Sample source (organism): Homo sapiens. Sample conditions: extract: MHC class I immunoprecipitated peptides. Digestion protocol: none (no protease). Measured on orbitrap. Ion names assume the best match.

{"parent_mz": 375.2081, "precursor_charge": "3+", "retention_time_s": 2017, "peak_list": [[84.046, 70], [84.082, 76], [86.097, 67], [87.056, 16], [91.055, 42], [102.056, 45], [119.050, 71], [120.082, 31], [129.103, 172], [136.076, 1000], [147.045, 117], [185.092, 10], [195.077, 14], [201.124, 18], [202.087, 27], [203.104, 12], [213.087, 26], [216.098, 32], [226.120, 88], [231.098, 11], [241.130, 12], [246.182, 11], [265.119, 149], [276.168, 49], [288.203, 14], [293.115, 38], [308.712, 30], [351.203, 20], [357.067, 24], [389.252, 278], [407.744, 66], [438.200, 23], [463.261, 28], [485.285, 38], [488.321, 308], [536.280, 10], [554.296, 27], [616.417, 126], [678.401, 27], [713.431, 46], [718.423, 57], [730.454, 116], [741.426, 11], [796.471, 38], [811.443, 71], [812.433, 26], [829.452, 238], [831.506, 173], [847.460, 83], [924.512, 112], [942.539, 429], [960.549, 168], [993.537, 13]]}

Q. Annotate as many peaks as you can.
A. 288.203 = y2+, 389.252 = y3+, 488.321 = y4+, 616.417 = y5+, 308.712 = y5++, 730.454 = y6+, 831.506 = y7+, 960.549 = y8+, 293.115 = b2+, 713.431 = y6-NH3+, 407.744 = y7-NH3++, 942.539 = y8-H2O+, 265.119 = a2+, 201.124 = internal VT, 203.104 = internal ET-CO, 213.087 = internal ET-H2O, 216.098 = internal TN, 231.098 = internal ET, 84.046 = imm E-H2O, 84.082 = imm K-NH3, 86.097 = imm L/I, 87.056 = imm N, 102.056 = imm E, 136.076 = imm Y

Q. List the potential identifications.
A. YETNKVTRI
Assignment confidence: 99%